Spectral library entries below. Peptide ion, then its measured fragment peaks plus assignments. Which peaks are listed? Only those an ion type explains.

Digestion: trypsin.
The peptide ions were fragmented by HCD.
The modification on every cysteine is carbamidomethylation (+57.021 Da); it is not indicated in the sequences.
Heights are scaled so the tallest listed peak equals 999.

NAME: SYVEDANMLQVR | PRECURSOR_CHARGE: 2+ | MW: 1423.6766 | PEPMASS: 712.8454
Ion m/z | Relative | assignment
:--- | :--- | :---
175.118 | 433 | y1
223.108 | 999 | a2
251.103 | 245 | b2
515.337 | 107 | y4
646.366 | 130 | y5
760.403 | 120 | y6
831.453 | 539 | y7
946.479 | 416 | y8
1075.517 | 500 | y9
$$$$
Probability correct: 99%

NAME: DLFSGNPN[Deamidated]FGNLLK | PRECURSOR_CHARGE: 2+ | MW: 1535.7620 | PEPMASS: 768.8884
Ion m/z | Relative | assignment
:--- | :--- | :---
147.112 | 196 | y1
201.123 | 700 | a2
229.118 | 574 | b2
260.197 | 109 | y2
285.157 | 47 | internal-GNL
376.191 | 66 | b3
406.173 | 88 | internal-FSGN
452.250 | 117 | y8(2+)
531.222 | 63 | internal-PN[Deamidated]FGN
544.347 | 194 | y5
644.304 | 69 | internal-PN[Deamidated]FGNL
691.413 | 656 | y6
806.441 | 92 | y7
903.491 | 999 | y8
1161.581 | 196 | y11
1162.591 | 211 | y11 iso1
$$$$
Probability correct: 99%